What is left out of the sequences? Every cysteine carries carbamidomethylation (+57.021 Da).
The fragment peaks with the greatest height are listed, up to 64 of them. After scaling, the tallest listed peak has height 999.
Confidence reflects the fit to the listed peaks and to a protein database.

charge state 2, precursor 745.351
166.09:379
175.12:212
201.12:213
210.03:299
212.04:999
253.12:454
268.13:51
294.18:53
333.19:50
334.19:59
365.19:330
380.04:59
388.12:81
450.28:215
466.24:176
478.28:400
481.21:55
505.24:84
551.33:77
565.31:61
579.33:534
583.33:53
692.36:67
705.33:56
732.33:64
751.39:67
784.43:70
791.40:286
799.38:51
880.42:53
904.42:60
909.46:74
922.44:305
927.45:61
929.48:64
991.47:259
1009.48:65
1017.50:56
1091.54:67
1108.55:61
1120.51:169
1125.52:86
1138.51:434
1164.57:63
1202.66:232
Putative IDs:
- GGLHITPDMSEVSF (99%)
Monoisotopic mass: 1488.6919 Da | Peptide ends: one end was not made by the enzyme | Residues the ladder does not order: G1-H4, P7-D8
Peak labels:
- y1, 166.09
- y2, 253.12
- y10, 1125.52
- b4, 365.19
- b5, 478.28
- b6, 579.33
- b8, 791.40
- b9, 922.44
- b10, 1009.48
- b10^2, 505.24
- b11, 1138.51
- b9-18, 904.42
- b10-18, 991.47
- b11-18, 1120.51
- a5, 450.28
- a6, 551.33

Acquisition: Sample species: Salmo salar. Sample conditions: material: blood plasma. Digestion: trypsin. Acquisition instrument: Q Exactive.